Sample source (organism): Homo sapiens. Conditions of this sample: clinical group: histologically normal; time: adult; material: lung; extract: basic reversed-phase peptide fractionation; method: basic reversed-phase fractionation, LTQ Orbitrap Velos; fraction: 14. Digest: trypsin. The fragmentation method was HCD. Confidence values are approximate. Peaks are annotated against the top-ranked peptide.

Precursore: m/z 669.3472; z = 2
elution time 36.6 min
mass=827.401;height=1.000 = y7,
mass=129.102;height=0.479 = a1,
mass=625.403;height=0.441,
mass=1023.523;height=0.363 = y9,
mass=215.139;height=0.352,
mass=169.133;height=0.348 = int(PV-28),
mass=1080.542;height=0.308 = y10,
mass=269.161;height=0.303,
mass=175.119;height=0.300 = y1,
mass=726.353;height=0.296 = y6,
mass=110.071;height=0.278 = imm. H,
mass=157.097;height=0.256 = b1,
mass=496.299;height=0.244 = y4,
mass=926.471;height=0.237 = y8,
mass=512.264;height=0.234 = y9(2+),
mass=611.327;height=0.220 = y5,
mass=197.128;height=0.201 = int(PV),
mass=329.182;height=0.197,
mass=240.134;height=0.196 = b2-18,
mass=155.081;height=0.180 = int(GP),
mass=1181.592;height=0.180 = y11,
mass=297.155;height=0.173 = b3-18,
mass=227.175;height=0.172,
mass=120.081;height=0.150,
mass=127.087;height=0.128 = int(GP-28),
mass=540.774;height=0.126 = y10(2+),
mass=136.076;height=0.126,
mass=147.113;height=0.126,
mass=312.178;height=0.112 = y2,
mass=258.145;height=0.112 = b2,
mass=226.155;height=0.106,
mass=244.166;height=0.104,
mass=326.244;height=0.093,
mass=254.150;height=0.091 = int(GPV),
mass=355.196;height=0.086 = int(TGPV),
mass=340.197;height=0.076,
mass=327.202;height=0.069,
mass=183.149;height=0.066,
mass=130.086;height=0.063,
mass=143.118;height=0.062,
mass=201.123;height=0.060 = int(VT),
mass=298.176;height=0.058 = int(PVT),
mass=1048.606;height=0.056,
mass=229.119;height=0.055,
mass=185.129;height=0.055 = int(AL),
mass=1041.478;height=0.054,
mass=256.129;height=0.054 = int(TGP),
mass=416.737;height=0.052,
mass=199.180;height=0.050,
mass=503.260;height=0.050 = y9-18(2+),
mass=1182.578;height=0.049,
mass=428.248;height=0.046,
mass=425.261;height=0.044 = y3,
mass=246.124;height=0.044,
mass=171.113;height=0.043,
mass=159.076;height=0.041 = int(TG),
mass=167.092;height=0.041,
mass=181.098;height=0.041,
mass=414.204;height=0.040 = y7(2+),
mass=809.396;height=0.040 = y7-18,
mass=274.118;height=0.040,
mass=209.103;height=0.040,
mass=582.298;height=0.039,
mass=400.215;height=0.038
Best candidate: (+43.01)-LTGPVTDDALHR
Confidence: very strong
Molecular formula: C56H92N18O20 | Calculated mass: 1336.6735 Da | Precursor error: +4.7 ppm | Cleavages seen: 11 of 11 | From protein: Ras-interacting protein 1 (RASIP1, Q5U651) | Location: 921-932